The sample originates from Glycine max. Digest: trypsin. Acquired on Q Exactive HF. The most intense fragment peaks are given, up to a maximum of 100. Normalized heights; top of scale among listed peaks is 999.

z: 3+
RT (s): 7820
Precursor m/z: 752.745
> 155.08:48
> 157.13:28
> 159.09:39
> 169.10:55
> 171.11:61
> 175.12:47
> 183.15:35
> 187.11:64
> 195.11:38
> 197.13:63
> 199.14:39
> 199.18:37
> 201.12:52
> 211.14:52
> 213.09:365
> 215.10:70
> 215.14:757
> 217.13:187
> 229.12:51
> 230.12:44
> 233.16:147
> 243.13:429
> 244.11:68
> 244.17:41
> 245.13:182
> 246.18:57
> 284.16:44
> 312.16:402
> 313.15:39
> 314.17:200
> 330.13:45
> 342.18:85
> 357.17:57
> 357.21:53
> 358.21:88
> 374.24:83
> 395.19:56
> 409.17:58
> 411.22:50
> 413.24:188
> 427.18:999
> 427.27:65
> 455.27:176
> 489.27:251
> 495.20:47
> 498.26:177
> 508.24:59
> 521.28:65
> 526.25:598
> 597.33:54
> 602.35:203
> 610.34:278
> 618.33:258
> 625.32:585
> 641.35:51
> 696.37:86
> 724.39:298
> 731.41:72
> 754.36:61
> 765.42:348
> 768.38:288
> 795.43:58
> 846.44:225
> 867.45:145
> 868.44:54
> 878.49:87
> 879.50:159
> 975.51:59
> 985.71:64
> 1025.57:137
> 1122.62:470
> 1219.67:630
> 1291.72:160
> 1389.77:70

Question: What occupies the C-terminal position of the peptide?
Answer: Lysine, i.e. K.

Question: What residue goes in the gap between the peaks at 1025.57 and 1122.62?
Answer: For a gap of 97.05, the match is proline (P), with residue mass 97.05.

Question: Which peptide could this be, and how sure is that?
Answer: LEPDVDVVVAPPFLYIDQVK
Match confidence: 99%
Other candidates: none found

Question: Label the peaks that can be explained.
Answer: 427.18: internal PDVD, 215.14: a2, 1219.67: y10, 526.25: internal PDVDV, 625.32: internal PDVDVV, 1122.62: y9, 243.13: b2, 312.16: internal PDV, 765.42: y6, 768.38: b7, 610.34: y10²⁺, 618.33: internal PPFLY, 489.27: y4, 602.35: y5, 314.17: internal VDV, 413.24: internal VDVV, 455.27: internal PPFL, 867.45: b8, 1025.57: y8, 358.21: internal PFL, 878.49: y7, 342.18: internal PPF, 374.24: y3, 1389.77: y12, 521.28: internal PFLY, 246.18: y2, 357.17: internal IDQ, 357.21: y3-NH3, 330.13: internal DVD

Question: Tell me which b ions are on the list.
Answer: b2, b7 and b8.

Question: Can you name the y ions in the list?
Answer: y2, y3, y4, y5, y6, y7, y8, y9, y10 and y12.

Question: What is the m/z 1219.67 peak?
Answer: At m/z 1219.67 the ion is y10, which denotes the last 10 residues (PPFLYIDQVK), charge 1+.